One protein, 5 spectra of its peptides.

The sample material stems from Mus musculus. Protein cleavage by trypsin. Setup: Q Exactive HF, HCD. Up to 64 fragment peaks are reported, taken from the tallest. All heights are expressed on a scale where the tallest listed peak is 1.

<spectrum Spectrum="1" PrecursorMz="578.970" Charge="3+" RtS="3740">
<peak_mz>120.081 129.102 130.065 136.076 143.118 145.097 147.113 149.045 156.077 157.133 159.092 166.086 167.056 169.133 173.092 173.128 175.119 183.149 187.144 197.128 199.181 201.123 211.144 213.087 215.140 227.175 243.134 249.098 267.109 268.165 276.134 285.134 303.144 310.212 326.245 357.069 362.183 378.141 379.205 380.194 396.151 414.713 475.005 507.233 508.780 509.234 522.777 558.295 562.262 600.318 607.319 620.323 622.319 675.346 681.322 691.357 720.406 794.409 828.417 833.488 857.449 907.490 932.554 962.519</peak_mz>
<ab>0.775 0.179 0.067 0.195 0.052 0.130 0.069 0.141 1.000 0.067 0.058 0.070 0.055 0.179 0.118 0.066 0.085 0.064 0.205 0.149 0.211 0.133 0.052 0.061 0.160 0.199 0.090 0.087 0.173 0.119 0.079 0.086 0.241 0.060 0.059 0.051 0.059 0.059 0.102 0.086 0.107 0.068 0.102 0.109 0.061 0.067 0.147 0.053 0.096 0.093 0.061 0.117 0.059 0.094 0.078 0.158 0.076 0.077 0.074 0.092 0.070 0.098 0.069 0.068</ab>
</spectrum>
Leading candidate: ATIEHEILHALGFFH [confident, 99%]
Interpreted peaks:
y1 156.08
imm F 120.08
y2 303.14
int IL-CO 199.18
int TI-CO 187.14
int IL 227.18
int EH 267.11
int TI 215.14
y6 691.36
int TI-H2O 197.13
b9 2+ 522.78
a2 145.10
b3-H2O 268.17
b2 173.09
y5 620.32
y4 507.23
int EHE 396.15
b8 907.49
int IE 243.13
int EH-H2O 249.10
y2-H2O 285.13
int IEH 380.19
b6 681.32
b7 794.41
y7 828.42
y7 2+ 414.71
int IEHE 509.23
int IEH-H2O 362.18
int EHE-H2O 378.14
b10 2+ 558.30

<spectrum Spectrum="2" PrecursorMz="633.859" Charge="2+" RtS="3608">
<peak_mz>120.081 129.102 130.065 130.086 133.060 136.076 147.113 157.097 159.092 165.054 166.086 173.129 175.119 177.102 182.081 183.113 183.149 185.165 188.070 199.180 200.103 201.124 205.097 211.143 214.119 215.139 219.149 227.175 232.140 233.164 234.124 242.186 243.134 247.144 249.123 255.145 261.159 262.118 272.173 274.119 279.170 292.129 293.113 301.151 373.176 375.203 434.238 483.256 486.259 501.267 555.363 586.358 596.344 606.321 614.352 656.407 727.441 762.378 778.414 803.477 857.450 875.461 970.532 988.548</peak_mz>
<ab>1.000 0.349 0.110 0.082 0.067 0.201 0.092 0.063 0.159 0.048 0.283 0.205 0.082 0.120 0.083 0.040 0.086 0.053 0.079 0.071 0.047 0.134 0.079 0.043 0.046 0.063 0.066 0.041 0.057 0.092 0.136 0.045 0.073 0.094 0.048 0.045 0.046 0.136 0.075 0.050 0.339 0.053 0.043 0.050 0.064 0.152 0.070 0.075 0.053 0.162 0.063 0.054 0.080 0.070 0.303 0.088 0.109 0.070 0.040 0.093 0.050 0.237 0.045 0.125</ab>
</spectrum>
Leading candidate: NFLKGDSLIIF [confident, 99%]
Interpreted peaks:
imm F 120.08
y2 279.17
y1 166.09
b8 875.46
b3 375.20
a2 234.12
b2 262.12
b9 988.55
b7 762.38
b7-NH3 2+ 373.18
b9-NH3 2+ 486.26
b8-H2O 857.45
int KGD 301.15
y2-H2O 261.16
b9-H2O 970.53

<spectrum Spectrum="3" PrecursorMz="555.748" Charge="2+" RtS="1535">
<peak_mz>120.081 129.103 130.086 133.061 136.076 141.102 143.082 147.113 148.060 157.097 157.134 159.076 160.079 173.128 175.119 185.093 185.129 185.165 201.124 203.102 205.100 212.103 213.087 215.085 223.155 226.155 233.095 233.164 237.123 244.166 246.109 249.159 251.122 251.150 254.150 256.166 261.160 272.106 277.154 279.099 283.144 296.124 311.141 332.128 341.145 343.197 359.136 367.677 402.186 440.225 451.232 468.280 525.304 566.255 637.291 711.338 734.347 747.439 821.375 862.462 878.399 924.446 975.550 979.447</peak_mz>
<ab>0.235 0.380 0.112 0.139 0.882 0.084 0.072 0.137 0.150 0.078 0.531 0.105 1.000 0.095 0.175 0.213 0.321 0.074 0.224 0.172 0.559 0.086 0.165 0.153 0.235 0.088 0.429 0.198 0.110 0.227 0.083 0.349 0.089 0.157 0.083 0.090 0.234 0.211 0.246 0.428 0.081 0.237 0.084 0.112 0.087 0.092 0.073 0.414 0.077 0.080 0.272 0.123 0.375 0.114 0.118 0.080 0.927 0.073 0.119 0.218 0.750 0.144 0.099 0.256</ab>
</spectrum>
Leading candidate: MTGSPADRFE [confident, 99%]
Interpreted peaks:
y6 734.35
y8 878.40
a2 205.10
b2 233.10
y6 2+ 367.68
y3 451.23
y9 979.45
imm F 120.08
b3-H2O 272.11
b2-H2O 215.09
y1 148.06
y7 821.38
y5 637.29
y4 566.26
int TGS 246.11
int PADR 440.23
y7-H2O 2+ 402.19
b4-H2O 359.14

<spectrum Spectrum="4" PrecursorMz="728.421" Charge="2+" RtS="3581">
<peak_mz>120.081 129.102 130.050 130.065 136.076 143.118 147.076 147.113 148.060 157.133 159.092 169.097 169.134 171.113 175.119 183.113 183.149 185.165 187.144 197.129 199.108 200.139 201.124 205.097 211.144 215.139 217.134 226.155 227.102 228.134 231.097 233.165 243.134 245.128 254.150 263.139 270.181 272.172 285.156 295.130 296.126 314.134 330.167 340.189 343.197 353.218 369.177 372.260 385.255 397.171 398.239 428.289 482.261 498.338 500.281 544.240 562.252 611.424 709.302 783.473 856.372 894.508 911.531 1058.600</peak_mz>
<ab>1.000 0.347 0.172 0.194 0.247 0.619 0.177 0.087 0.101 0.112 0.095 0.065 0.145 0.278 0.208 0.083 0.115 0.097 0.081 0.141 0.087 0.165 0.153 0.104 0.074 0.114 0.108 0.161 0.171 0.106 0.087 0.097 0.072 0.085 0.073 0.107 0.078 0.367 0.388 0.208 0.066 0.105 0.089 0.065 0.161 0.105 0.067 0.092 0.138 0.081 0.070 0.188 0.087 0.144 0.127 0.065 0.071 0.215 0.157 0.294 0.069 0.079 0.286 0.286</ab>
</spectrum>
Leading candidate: GLNLFQGDILLPR [confident, 99%]
Interpreted peaks:
imm F 120.08
a2 143.12
b3 285.16
y2 272.17
y7 783.47
y8 911.53
y9 1058.60
b2 171.11
y5 611.42
y1 175.12
int LN-CO 200.14
y4 498.34
y3 385.26
int LP-CO 183.15
int LN 228.13
y8-NH3 894.51
int LP 211.14
b4 398.24

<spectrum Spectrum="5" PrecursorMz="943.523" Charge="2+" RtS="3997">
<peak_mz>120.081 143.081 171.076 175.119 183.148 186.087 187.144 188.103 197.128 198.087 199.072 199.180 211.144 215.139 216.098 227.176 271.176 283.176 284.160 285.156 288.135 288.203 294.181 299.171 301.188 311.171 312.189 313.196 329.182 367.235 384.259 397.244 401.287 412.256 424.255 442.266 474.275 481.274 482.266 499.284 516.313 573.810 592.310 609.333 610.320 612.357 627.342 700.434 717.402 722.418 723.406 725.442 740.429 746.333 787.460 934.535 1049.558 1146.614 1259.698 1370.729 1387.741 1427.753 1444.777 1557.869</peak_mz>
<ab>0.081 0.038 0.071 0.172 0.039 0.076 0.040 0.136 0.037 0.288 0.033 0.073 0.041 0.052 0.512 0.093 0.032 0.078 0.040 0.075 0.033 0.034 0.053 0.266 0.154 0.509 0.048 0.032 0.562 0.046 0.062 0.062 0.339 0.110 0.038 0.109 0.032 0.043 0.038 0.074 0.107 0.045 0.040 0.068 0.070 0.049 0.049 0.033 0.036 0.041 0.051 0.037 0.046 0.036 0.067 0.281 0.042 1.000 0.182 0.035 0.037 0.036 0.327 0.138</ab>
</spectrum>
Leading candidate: NTIIGQLPDFSAIDLIR [confident, 99%]
Interpreted peaks:
y10 1146.61
b3 329.18
b2 216.10
b3-H2O 311.17
y3 401.29
y13 1444.78
b2-H2O 198.09
y8 934.54
int IGQ 299.17
y11 1259.70
y1 175.12
a3 301.19
y14 1557.87
a2 188.10
int IIGQ 412.26
b4 442.27
y4 516.31
int II 227.18
imm F 120.08
int GQ 186.09
b5 499.28
int II-CO 199.18
b6-NH3 610.32
b6-H2O 609.33
y7 787.46
y3-NH3 384.26
int TI 215.14
b7-NH3 723.41
b6 627.34
b7 740.43
y10 2+ 573.81
b5-H2O 481.27
y9 1049.56
int LP 211.14
b7-H2O 722.42
int TI-CO 187.14
int LP-CO 183.15
b4-H2O 424.26
int TI-H2O 197.13
y13-NH3 1427.75
b13 1370.73
y2 288.20
y6 700.43
b2-NH3 199.07
y2-NH3 271.18

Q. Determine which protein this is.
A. Meprin A subunit alpha (Mep1a, P28825).

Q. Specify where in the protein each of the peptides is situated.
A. GLNLFQGDILLPR (50-62), ATIEHEILHALGFFH (150-164), NTIIGQLPDFSAIDLIR (235-251), MTGSPADRFE (349-358), NFLKGDSLIIF (581-591).

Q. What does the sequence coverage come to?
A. They account for 66 of the protein's 747 residues (9%).